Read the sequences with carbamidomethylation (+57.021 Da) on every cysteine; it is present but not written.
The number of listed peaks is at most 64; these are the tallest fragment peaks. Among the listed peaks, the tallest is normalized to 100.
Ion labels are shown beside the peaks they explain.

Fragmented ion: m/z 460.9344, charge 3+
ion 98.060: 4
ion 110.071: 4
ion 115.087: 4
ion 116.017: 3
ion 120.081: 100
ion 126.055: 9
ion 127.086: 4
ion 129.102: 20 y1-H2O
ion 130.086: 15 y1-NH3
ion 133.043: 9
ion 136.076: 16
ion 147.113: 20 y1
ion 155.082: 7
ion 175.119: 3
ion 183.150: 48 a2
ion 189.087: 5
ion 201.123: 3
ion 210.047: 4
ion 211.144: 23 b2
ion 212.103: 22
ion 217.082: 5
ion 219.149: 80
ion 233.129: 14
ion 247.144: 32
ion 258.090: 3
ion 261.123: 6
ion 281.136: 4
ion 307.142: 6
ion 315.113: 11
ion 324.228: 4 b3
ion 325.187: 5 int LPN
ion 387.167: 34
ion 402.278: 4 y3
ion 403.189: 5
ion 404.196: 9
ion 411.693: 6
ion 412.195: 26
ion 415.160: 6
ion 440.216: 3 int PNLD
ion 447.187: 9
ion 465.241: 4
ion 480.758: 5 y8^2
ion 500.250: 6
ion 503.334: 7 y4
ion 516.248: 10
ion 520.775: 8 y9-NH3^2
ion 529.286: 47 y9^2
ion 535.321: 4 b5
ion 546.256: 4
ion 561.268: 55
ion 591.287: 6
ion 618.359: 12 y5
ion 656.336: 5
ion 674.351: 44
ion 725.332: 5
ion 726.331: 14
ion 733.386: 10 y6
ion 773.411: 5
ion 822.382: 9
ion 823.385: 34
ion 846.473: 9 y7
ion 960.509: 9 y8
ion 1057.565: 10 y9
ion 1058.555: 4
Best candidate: LPLPNLDDTVRK
Chance of being right: 99%
Lower-ranked matches: none found
Modifications: none; Theoretical neutral mass: 1379.7773 Da; Bonds covered: 9 of 11; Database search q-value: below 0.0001; From protein: carnitine O-palmitoyltransferase (cpt-1, Q9U2F2); Protein positions: 175-186; Species: Caenorhabditis elegans; Observed mass: 1379.781 Da

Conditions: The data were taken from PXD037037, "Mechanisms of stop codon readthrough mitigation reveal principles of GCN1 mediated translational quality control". Species in the dataset: Caenorhabditis elegans and Homo sapiens. The digesting enzyme was trypsin. MS instrument: Q Exactive HF | fragmentation: HCD.